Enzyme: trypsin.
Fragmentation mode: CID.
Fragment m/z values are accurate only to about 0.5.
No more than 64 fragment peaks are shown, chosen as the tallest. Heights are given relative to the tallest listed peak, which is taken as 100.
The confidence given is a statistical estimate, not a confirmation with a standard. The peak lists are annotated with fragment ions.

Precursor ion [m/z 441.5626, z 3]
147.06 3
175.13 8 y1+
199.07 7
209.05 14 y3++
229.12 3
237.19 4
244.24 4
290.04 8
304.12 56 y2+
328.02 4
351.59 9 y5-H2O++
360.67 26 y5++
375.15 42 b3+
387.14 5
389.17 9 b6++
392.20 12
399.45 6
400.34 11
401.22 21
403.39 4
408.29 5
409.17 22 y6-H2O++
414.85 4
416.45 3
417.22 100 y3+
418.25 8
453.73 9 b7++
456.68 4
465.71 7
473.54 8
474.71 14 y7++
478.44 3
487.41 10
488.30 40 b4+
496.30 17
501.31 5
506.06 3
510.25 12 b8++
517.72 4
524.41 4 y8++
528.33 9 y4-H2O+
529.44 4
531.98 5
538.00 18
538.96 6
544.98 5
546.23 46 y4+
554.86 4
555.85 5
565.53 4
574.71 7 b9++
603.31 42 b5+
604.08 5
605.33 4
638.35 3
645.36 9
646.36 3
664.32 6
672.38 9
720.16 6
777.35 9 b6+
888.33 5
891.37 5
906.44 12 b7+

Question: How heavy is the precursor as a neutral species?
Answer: Take the m/z, subtract 1.00728, multiply what remains by 3, and you get 1321.666 Da.

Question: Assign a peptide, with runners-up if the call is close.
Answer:
1) KFVIDC[+71.0371]EIER (fairly high, 90%)

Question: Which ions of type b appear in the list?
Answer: b3, b4, b5, b6, b7, b8 and b9.

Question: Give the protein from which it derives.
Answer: Glutamate receptor 4 (Gria4, Q9Z2W8, Mus musculus), residues 208 to 217; it is shared, with other genes numbering 2.

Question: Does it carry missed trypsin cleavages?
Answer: 1 in total, after K1.